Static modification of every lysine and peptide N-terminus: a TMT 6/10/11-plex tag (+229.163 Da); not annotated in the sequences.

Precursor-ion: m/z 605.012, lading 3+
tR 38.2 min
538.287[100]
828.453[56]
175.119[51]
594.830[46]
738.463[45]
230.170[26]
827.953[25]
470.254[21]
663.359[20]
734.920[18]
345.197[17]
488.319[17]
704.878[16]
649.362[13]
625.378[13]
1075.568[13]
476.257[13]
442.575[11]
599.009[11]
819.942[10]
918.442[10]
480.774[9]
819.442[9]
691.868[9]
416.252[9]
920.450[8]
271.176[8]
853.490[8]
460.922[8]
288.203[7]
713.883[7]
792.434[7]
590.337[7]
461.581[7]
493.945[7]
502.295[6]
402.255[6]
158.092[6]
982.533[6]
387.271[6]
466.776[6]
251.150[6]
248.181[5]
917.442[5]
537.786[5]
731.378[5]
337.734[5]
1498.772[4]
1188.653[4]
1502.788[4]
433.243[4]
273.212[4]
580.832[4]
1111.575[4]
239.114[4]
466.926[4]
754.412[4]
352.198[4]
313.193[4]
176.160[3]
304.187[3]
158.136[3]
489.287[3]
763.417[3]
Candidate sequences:
1) DKEEDLHTVLR - 99%
Modifications: only the fixed ones
Elemental formula: C73[13C]8H135N19[15N]2O25
Calculated monoisotopic mass: 1812.0147 Da
Bond coverage: 10 of 10
Observed mass: 1812.014 Da
Residues whose order the peaks leave open: none
Fragment ions: 158.092 y1-NH3, 175.119 y1, 230.170 tag ion, 239.114 int HT, 251.150 int LH, 271.176 y2-NH3, 288.203 y2, 304.187 y5-H2O 2+, 313.193 y5 2+, 345.197 b1, 352.198 int LHT, 387.271 y3, 416.252 b3 2+, 480.774 b4 2+, 488.319 y4, 538.287 b5 2+, 594.830 b6 2+, 599.009 precursor-H2O 3+, 625.378 y5, 663.359 b7 2+, 704.878 b8-H2O 2+, 713.883 b8 2+, 731.378 int KEED, 734.920 y10 2+, 738.463 y6, 754.412 b9-H2O 2+, 763.417 b9 2+, 853.490 y7, 982.533 y8, 1075.568 b5, 1111.575 y9, 1188.653 b6

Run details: The origin of the sample is Drosophila melanogaster. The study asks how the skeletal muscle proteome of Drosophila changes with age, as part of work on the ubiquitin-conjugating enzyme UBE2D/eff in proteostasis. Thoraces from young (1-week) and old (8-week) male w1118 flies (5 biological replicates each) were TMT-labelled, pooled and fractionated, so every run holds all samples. Experimental condition: run type: fraction series; strain: w1118; material: thorax (skeletal muscle), male; mixed conditions: age 1 week and 8 weeks; fraction: 6. The protease here was trypsin. How were the spectra acquired? On Orbitrap Fusion, using HCD.